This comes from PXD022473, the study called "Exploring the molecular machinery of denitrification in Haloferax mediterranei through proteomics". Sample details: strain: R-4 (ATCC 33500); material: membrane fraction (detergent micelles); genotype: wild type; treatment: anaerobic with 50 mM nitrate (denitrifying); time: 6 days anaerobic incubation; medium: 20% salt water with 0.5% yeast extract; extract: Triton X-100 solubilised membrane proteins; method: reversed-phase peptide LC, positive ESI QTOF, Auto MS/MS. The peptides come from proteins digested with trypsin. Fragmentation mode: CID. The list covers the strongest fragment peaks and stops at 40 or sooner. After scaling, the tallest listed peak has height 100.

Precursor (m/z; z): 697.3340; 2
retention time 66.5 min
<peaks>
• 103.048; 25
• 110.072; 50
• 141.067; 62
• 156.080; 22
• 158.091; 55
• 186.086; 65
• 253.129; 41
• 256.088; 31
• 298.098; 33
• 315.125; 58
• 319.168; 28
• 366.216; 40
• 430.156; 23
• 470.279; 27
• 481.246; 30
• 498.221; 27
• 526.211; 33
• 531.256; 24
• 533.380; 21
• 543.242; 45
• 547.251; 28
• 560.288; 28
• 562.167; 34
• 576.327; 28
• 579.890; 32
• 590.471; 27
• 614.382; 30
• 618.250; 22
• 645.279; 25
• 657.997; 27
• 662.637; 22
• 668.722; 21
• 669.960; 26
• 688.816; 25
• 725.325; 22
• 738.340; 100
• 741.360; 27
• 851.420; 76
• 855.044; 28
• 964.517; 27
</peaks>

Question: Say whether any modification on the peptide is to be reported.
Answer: The answer is no.

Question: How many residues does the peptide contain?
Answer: Residue count: 12.

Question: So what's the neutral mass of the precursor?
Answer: It comes to 1392.653 Da, via (m/z − 1.00728) × 2.

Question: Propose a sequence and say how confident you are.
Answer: NAEDLLEQDIHP
Chance of being right: 99%
Alternative assignments: none

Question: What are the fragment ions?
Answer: y2 253.129, y3 366.216, y4 481.246, y6 738.340, y7 851.420, y8 964.517, b2 186.086, b3 315.125, b4 430.156, b5 543.242, b3-NH3 298.098, b5-NH3 526.211, a2 158.091, prec-NH3++ 688.816, Imm-H 110.072

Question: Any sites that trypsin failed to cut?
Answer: There are none.

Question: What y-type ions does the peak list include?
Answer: y2, y3, y4, y6, y7 and y8.